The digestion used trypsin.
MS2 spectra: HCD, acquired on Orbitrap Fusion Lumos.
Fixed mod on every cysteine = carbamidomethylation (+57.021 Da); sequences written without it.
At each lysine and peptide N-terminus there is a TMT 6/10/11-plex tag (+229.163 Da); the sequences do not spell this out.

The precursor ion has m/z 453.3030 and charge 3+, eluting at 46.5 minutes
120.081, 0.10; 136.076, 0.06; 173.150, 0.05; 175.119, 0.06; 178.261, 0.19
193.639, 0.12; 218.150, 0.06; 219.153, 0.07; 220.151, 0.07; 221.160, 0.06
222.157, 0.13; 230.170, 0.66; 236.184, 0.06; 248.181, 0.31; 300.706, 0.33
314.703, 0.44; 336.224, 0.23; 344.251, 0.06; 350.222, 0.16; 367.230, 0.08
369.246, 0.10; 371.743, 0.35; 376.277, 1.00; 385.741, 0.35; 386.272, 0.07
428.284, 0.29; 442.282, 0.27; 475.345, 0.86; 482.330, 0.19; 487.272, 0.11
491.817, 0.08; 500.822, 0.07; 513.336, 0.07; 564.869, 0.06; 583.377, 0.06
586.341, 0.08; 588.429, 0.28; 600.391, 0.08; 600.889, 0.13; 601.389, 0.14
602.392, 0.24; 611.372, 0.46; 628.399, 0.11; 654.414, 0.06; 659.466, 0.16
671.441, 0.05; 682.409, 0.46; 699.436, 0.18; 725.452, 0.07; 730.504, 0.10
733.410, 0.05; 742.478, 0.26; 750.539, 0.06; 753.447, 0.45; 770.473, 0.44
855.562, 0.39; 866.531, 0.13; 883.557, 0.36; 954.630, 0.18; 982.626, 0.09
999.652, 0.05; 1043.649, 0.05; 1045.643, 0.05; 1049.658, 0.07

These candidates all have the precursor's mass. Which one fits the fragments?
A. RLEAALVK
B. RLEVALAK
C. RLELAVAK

A
Looking at matched b and y ions, we get 17 for A, 8 for B and 8 for C.

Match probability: 99%
Peaks accounted for:
- b1^2, 193.64
- tag ion, 230.17
- b3^2, 314.70
- b4^2, 350.22
- y1, 376.28
- b5^2, 385.74
- b1, 386.27
- b6^2, 442.28
- y2, 475.35
- b2-17, 482.33
- b7^2, 491.82
- y3, 588.43
- b3-17, 611.37
- b3, 628.40
- y4, 659.47
- a4, 671.44
- b4-17, 682.41
- b4, 699.44
- y5, 730.50
- a5, 742.48
- b5-17, 753.45
- b5, 770.47
- a6, 855.56
- b6-17, 866.53
- b6, 883.56
- a7, 954.63
- b7, 982.63